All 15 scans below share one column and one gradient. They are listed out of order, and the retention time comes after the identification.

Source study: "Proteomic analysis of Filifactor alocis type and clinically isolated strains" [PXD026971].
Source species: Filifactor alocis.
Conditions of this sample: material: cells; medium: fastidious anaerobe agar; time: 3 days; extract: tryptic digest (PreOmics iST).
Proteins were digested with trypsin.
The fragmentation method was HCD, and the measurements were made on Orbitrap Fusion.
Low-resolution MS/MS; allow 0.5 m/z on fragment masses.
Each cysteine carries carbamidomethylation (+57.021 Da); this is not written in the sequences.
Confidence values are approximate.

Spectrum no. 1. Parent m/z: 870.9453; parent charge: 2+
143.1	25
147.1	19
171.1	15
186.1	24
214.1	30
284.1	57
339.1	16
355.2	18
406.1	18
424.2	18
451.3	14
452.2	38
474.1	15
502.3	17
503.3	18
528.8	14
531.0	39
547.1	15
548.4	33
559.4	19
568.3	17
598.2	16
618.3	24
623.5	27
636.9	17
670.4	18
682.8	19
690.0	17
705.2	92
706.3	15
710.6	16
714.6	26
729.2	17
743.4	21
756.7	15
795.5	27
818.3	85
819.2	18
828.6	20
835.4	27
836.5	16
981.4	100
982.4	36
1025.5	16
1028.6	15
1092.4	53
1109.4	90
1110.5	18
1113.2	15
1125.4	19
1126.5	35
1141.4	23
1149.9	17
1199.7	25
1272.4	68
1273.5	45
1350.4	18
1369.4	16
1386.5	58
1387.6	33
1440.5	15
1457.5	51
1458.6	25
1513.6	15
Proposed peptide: GLIANYQYLSDENLK
Probability correct: 0.99
Lower-ranked matches: none
Fragment assignments:
m/z 143.1: a2
m/z 171.1: b2
m/z 284.1: b3
m/z 355.2: b4
m/z 451.3: b5-18
m/z 452.2: b5-17
m/z 618.3: y5
m/z 636.9: y10^2
m/z 705.2: y6
m/z 706.3: y6+i
m/z 729.2: y12^2
m/z 818.3: y7
m/z 819.2: y7+i
m/z 981.4: y8
m/z 982.4: y8+i
m/z 1092.4: y9-17
m/z 1109.4: y9
m/z 1110.5: y9+i
m/z 1272.4: y10
m/z 1273.5: y10+i
m/z 1350.4: b12-17
m/z 1386.5: y11
m/z 1387.6: y11+i
m/z 1440.5: y12-17
m/z 1457.5: y12
m/z 1458.6: y12+i
Eluted at 74.6 min

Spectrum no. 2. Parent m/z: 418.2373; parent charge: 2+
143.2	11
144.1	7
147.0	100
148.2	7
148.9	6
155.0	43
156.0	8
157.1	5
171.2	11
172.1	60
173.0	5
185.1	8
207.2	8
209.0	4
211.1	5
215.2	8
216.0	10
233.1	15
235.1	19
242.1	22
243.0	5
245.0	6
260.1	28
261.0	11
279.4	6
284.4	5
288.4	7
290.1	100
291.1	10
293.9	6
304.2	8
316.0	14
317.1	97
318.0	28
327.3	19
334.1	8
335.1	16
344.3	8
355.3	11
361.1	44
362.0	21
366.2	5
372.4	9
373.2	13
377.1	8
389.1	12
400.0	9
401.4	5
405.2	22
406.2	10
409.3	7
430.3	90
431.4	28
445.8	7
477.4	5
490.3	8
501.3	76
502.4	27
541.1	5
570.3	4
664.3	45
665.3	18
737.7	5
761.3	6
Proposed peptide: GNYAIGIK
Probability correct: 0.99
Lower-ranked matches: none
Fragment assignments:
m/z 147.0: y1
m/z 155.0: b2-17
m/z 172.1: b2
m/z 242.1: y2-18
m/z 260.1: y2
m/z 317.1: y3
m/z 335.1: b3
m/z 389.1: b4-17
m/z 409.3: prec-18^2
m/z 430.3: y4
m/z 431.4: y4+i
m/z 501.3: y5
m/z 502.4: y5+i
m/z 664.3: y6
m/z 665.3: y6+i
m/z 761.3: y7-17
Eluted at 41.7 min

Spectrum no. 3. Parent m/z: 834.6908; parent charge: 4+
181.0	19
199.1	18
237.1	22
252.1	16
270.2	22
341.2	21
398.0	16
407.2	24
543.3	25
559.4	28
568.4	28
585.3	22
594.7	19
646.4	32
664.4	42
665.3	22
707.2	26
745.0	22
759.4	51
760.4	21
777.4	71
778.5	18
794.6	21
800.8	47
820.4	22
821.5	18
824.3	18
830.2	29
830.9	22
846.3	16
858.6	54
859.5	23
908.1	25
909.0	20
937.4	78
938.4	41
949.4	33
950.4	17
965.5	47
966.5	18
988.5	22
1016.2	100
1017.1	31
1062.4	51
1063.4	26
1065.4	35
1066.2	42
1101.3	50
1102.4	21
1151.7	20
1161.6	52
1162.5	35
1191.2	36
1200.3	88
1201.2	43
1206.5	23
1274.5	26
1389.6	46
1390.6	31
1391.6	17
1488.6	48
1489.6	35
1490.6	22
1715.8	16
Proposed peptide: VHGILGSICPTAVTDVGAVVDIVIELHEMYK
Probability correct: 0.99
Lower-ranked matches: none
Fragment assignments:
m/z 237.1: b2
m/z 407.2: b4
m/z 559.4: b11-18^2 or b6-18
m/z 568.4: b11^2
m/z 646.4: b7-18
m/z 664.4: b7
m/z 665.3: b7+i
m/z 707.2: y5
m/z 745.0: y12^2
m/z 759.4: b8-18
m/z 760.4: b8-18+i
m/z 777.4: b8
m/z 778.5: b8+i
m/z 794.6: y13^2 or y22-18^3
m/z 800.8: y22^3
m/z 820.4: y6
m/z 858.6: y15^2
m/z 908.1: y16^2
m/z 937.4: b9
m/z 938.4: b9+i
m/z 949.4: y7
m/z 950.4: y7+i
m/z 965.5: y17^2
m/z 1016.2: y18^2
m/z 1062.4: y8
m/z 1063.4: y8+i
m/z 1065.4: y19^2
m/z 1101.3: y20^2
m/z 1151.7: y21^2
m/z 1161.6: y9
m/z 1162.5: y9+i
m/z 1200.3: y22^2
m/z 1206.5: b12
m/z 1274.5: y10
m/z 1389.6: y11
m/z 1390.6: y11+i
m/z 1488.6: y12
m/z 1489.6: y12+i
m/z 1715.8: y15
Eluted at 106.7 min

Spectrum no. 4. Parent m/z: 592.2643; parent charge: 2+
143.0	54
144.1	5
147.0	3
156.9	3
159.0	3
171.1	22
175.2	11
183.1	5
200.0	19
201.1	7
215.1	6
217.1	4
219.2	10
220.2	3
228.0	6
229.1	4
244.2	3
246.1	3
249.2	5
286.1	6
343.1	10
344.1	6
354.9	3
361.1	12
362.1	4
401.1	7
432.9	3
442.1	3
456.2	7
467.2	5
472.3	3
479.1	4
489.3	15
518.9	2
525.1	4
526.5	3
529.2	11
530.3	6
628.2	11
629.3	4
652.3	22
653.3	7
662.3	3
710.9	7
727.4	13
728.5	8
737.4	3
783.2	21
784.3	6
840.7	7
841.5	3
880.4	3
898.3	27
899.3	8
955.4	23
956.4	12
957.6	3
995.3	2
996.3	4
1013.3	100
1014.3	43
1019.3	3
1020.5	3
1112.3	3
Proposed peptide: AVDDMYQWR
Probability correct: 0.99
Lower-ranked matches: none
Fragment assignments:
m/z 143.0: a2
m/z 159.0: Imm-W
m/z 171.1: b2
m/z 175.2: y1
m/z 286.1: b3
m/z 343.1: y2-18
m/z 361.1: y2
m/z 362.1: y2+i
m/z 401.1: b4
m/z 489.3: y3
m/z 652.3: y4
m/z 653.3: y4+i
m/z 783.2: y5
m/z 784.3: y5+i
m/z 880.4: y6-18
m/z 898.3: y6
m/z 899.3: y6+i
m/z 995.3: y7-18
m/z 996.3: y7-17
m/z 1013.3: y7
m/z 1014.3: y7+i
Eluted at 61.3 min

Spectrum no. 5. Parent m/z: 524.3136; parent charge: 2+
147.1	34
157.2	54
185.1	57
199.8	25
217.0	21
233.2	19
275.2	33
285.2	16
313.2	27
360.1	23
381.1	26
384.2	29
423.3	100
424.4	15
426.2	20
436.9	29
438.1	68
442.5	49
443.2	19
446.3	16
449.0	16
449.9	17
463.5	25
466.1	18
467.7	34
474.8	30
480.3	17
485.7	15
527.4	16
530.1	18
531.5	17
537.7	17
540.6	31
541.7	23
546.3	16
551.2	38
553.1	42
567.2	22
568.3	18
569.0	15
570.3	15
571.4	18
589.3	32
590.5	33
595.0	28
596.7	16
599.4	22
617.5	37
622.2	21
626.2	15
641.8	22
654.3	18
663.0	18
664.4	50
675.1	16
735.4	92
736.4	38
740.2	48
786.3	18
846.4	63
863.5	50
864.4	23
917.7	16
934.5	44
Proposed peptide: LAQALIYGAK
Probability correct: 0.99
Lower-ranked matches: none
Fragment assignments:
m/z 147.1: y1
m/z 157.2: a2
m/z 185.1: b2
m/z 275.2: y3
m/z 285.2: a3
m/z 313.2: b3
m/z 384.2: b4
m/z 467.7: y9^2
m/z 480.3: b5-17
m/z 551.2: y5
m/z 664.4: y6
m/z 735.4: y7
m/z 736.4: y7+i
m/z 863.5: y8
m/z 864.4: y8+i
m/z 934.5: y9
Eluted at 52.4 min

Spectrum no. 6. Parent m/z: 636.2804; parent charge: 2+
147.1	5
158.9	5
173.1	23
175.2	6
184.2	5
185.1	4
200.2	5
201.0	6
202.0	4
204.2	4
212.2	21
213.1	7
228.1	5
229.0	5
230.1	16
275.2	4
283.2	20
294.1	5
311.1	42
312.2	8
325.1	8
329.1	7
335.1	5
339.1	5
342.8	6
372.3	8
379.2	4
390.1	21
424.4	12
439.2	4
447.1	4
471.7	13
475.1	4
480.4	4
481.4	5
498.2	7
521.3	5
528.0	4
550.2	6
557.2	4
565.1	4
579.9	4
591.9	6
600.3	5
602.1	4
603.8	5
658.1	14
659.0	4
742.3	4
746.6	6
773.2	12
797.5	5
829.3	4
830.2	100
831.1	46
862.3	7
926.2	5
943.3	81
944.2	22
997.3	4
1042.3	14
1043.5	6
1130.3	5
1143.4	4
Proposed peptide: GATVLGDCYCR
Probability correct: 0.99
Lower-ranked matches: none
Fragment assignments:
m/z 230.1: b3
m/z 311.1: b4-18
m/z 329.1: b4
m/z 335.1: y2
m/z 498.2: y3
m/z 658.1: y4
m/z 659.0: y4+i
m/z 773.2: y5
m/z 830.2: y6
m/z 831.1: y6+i
m/z 926.2: y7-17
m/z 943.3: y7
m/z 944.2: y7+i
m/z 1042.3: y8
m/z 1043.5: y8+i
m/z 1143.4: y9
Eluted at 45.7 min

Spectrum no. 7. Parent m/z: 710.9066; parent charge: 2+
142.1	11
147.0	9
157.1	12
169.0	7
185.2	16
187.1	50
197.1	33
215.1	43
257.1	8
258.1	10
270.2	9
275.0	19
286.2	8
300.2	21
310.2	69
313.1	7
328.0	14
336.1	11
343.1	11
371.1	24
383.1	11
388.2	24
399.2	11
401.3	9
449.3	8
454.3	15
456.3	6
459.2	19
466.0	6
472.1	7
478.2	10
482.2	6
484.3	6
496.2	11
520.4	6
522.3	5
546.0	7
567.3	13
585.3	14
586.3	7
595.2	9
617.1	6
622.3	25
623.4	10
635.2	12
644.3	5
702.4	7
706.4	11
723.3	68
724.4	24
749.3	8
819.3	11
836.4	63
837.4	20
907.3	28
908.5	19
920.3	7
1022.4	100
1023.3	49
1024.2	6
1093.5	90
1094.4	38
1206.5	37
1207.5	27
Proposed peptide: LTLADAITYAIQK
Probability correct: 0.99
Lower-ranked matches: none
Fragment assignments:
m/z 147.0: y1
m/z 187.1: a2
m/z 197.1: b2-18
m/z 215.1: b2
m/z 257.1: y2-18
m/z 258.1: y2-17
m/z 275.0: y2
m/z 300.2: a3
m/z 310.2: b3-18
m/z 328.0: b3
m/z 371.1: a4 or y3-17
m/z 388.2: y3
m/z 399.2: b4
m/z 454.3: y8^2
m/z 459.2: y4
m/z 496.2: b5-18
m/z 567.3: b6-18
m/z 585.3: b6
m/z 586.3: b6+i
m/z 622.3: y5
m/z 623.4: y5+i
m/z 706.4: y6-17
m/z 723.3: y6
m/z 724.4: y6+i
m/z 819.3: y7-17
m/z 836.4: y7
m/z 837.4: y7+i
m/z 907.3: y8
m/z 908.5: y8+i
m/z 1022.4: y9
m/z 1023.3: y9+i
m/z 1093.5: y10
m/z 1094.4: y10+i
m/z 1206.5: y11
m/z 1207.5: y11+i
Eluted at 95.6 min

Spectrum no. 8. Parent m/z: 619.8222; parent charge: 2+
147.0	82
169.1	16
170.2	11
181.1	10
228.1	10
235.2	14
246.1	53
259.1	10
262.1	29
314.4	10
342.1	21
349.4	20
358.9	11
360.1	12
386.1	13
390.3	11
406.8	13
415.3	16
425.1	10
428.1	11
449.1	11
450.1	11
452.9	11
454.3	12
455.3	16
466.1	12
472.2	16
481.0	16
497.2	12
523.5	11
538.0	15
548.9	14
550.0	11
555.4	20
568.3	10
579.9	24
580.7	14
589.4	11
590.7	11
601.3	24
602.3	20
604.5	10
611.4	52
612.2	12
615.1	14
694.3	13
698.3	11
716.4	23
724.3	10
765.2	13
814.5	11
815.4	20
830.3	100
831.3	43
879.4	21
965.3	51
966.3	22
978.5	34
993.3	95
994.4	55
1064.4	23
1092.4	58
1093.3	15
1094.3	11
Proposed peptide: REESLTNYVK
Probability correct: 0.98
Lower-ranked matches: none
Fragment assignments:
m/z 147.0: y1
m/z 228.1: y2-18
m/z 246.1: y2
m/z 615.1: b5
m/z 698.3: b6-18
m/z 716.4: b6
m/z 830.3: b7
m/z 831.3: b7+i
m/z 993.3: b8
m/z 994.4: b8+i
m/z 1064.4: y9-18 or a9
m/z 1092.4: b9
m/z 1093.3: b9+i
Eluted at 36.2 min

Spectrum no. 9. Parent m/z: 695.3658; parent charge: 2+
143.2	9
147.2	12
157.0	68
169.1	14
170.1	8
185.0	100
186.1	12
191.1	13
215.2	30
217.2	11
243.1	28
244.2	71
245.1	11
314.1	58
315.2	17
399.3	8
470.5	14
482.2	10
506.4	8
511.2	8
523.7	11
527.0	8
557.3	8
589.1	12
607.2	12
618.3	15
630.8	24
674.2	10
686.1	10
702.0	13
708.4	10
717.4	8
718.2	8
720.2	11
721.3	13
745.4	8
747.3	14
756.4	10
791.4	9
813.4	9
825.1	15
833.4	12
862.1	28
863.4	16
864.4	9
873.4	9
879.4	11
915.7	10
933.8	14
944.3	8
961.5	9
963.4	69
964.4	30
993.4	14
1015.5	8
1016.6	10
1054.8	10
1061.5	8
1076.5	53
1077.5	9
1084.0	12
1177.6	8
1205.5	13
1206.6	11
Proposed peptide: ALEITDEFNIPK
Probability correct: 0.99
Lower-ranked matches: none
Fragment assignments:
m/z 147.2: y1
m/z 157.0: a2
m/z 185.0: b2
m/z 244.2: y2
m/z 314.1: b3
m/z 399.3: a4
m/z 482.2: y8^2
m/z 618.3: y5
m/z 747.3: y6
m/z 963.4: y8
m/z 964.4: y8+i
m/z 1015.5: b9-18
m/z 1076.5: y9
m/z 1077.5: y9+i
m/z 1205.5: y10
m/z 1206.6: y10+i
Eluted at 79.6 min

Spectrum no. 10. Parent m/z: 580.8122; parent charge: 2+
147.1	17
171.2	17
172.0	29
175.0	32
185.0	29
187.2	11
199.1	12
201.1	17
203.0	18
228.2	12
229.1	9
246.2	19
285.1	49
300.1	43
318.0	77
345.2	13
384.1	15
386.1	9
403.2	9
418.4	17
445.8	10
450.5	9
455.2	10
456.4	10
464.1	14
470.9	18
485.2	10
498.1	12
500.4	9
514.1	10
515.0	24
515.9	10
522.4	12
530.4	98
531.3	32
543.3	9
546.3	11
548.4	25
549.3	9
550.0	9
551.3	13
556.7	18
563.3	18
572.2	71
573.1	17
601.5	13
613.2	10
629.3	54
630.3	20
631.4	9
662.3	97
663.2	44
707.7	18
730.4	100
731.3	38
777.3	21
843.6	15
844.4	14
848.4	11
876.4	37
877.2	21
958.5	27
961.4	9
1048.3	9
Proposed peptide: DSDLTVGQVVK
Probability correct: 0.99
Lower-ranked matches: none
Fragment assignments:
m/z 147.1: y1
m/z 175.0: a2
m/z 185.0: b2-18
m/z 203.0: b2
m/z 246.2: y2
m/z 300.1: b3-18
m/z 318.0: b3
m/z 345.2: y3
m/z 403.2: a4
m/z 455.2: y4-18
m/z 514.1: b5-18
m/z 530.4: y5
m/z 531.3: y5+i
m/z 572.2: prec-18^2
m/z 613.2: b6-18
m/z 629.3: y6
m/z 630.3: y6+i
m/z 730.4: y7
m/z 731.3: y7+i
m/z 843.6: y8
m/z 958.5: y9
Eluted at 55.7 min

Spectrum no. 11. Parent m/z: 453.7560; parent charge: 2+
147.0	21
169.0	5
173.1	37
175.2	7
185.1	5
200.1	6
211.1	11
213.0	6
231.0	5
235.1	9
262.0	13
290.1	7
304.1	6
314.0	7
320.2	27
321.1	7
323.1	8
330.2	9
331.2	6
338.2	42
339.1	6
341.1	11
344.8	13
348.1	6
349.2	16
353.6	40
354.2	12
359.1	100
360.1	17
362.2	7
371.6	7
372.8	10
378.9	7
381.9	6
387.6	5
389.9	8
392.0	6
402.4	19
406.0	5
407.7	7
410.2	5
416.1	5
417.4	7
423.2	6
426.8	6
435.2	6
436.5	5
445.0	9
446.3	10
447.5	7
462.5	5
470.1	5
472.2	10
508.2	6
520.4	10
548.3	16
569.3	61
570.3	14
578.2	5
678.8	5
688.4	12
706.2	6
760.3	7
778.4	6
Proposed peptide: SLHPLPDK
Probability correct: 0.99
Lower-ranked matches: none
Fragment assignments:
m/z 147.0: y1
m/z 173.1: a2
m/z 262.0: y2
m/z 320.2: b3-18
m/z 323.1: b6^2
m/z 338.2: b3
m/z 341.1: y3-18
m/z 344.8: y6-18^2
m/z 353.6: y6^2
m/z 359.1: y3
m/z 360.1: y3+i
m/z 410.2: y7^2
m/z 435.2: b4
m/z 445.0: prec-18^2
m/z 472.2: y4
m/z 548.3: b5
m/z 569.3: y5
m/z 570.3: y5+i
m/z 688.4: y6-18
m/z 760.3: b7
Eluted at 25.0 min

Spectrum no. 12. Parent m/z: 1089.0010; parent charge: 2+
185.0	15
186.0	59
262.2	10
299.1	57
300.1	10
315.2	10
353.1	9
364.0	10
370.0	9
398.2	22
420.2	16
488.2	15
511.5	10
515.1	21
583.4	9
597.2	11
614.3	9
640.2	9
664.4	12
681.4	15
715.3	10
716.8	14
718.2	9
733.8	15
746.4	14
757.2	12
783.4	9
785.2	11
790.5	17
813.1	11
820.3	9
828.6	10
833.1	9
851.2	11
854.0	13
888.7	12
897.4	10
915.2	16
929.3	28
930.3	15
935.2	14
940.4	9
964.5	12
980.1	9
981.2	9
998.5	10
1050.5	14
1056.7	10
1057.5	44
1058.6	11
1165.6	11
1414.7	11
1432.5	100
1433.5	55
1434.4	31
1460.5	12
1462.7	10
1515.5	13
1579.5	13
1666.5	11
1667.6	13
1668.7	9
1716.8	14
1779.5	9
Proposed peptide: GQLVLSM[+15.9949]PMFQGDSSYSADK
Probability correct: 0.99
Lower-ranked matches: none
Fragment assignments:
m/z 186.0: b2
m/z 262.2: y2
m/z 299.1: b3
m/z 315.2: y3-18
m/z 398.2: b4
m/z 420.2: y4
m/z 716.8: y13^2
m/z 757.2: y7
m/z 790.5: y14^2
m/z 929.3: y9
m/z 930.3: y9+i
m/z 1057.5: y10
m/z 1058.6: y10+i
m/z 1432.5: y13
m/z 1433.5: y13+i
m/z 1579.5: y14
m/z 1666.5: y15
m/z 1667.6: y15+i
Eluted at 75.1 min

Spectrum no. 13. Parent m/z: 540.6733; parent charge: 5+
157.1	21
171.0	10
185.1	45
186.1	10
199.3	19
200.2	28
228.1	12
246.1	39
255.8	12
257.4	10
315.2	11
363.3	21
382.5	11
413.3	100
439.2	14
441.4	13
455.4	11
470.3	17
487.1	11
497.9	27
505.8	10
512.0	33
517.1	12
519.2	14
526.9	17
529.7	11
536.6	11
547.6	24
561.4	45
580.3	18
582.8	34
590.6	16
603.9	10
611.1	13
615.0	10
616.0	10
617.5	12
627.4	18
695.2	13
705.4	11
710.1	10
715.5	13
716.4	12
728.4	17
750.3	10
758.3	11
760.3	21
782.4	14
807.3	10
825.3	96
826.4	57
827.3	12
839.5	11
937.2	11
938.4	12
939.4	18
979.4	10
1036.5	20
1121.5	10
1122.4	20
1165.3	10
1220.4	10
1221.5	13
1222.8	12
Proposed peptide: IAADGEGASHLVVVEAQNLPTEHDAR
Probability correct: 0.99
Lower-ranked matches: none
Fragment assignments:
m/z 157.1: a2 or y1-18
m/z 185.1: b2
m/z 228.1: a3 or y2-18
m/z 246.1: y2
m/z 413.3: y7^2
m/z 455.4: b10^2
m/z 512.0: b11^2
m/z 526.9: y9^2 or y14^3
m/z 561.4: b12^2
m/z 611.1: b13^2
m/z 627.4: y5
m/z 728.4: y6
m/z 758.3: y21^3
m/z 760.3: b16^2
m/z 807.3: y7-18
m/z 825.3: y7
m/z 826.4: y7+i
m/z 839.5: y15^2
m/z 938.4: y8
m/z 1121.5: b12
m/z 1165.3: y22^2
m/z 1220.4: b13
m/z 1222.8: y23^2
Eluted at 62.9 min

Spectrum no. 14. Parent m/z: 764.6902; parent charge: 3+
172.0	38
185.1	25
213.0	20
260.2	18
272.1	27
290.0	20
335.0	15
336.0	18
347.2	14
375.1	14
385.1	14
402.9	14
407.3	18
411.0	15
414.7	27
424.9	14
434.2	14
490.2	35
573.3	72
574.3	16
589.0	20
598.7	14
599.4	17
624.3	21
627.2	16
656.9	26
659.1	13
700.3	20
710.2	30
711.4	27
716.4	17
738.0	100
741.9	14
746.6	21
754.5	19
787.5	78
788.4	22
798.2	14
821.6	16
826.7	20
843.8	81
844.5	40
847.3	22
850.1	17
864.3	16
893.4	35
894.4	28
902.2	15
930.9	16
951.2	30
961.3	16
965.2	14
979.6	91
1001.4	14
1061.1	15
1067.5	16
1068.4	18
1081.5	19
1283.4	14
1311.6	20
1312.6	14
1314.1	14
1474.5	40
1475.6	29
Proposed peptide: GNYGDVLVYDDYAHHPSEIK
Probability correct: 0.99
Lower-ranked matches: none
Fragment assignments:
m/z 172.0: b2
m/z 260.2: y2
m/z 335.0: b3
m/z 375.1: b4-17
m/z 573.3: y5
m/z 574.3: y5+i
m/z 598.7: y10^2
m/z 710.2: y6
m/z 738.0: y12^2
m/z 787.5: y13^2
m/z 843.8: y14^2
m/z 847.3: y7
m/z 893.4: y15^2
m/z 951.2: y16^2
m/z 979.6: y17^2
m/z 1061.1: y18^2
m/z 1081.5: y9
m/z 1311.6: y11
m/z 1312.6: y11+i
m/z 1474.5: y12
m/z 1475.6: y12+i
Eluted at 60.6 min

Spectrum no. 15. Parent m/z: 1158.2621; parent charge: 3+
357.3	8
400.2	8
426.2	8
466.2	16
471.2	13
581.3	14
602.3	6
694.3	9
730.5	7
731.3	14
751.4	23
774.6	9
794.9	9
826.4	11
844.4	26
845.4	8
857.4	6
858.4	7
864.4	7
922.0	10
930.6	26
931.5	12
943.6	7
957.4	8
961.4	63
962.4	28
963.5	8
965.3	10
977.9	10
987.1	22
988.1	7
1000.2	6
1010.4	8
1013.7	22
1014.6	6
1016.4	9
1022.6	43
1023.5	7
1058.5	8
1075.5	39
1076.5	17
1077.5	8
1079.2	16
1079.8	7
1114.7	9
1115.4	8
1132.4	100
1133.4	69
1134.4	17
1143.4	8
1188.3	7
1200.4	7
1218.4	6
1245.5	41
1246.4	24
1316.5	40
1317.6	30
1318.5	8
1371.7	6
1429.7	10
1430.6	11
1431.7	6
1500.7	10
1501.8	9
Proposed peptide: TGLQAMELGDSDKLEVGDLAIAIGNPLGLDYQR
Probability correct: 0.99
Lower-ranked matches: none
Fragment assignments:
m/z 400.2: b4
m/z 466.2: y3
m/z 471.2: b5
m/z 581.3: y4
m/z 602.3: b6
m/z 694.3: y5
m/z 730.5: b14^2
m/z 731.3: b7
m/z 751.4: y6
m/z 794.9: b15^2
m/z 826.4: b8-18
m/z 844.4: b8 or b16^2
m/z 864.4: y7
m/z 930.6: b18^2
m/z 961.4: y8
m/z 962.4: y8+i
m/z 977.9: b19-18^2
m/z 987.1: b19^2
m/z 1013.7: b20-18^2
m/z 1016.4: b10
m/z 1022.6: b20^2
m/z 1058.5: y9-17
m/z 1075.5: y9
m/z 1076.5: y9+i
m/z 1079.2: b21^2
m/z 1114.7: b22^2
m/z 1115.4: y10-17
m/z 1132.4: y10
m/z 1133.4: y10+i
m/z 1200.4: b12-18
m/z 1218.4: b12
m/z 1245.5: y11
m/z 1246.4: y11+i
m/z 1316.5: y12
m/z 1317.6: y12+i
m/z 1371.7: y26^2
m/z 1429.7: y13
m/z 1430.6: y13+i
m/z 1500.7: y14
Eluted at 105.6 min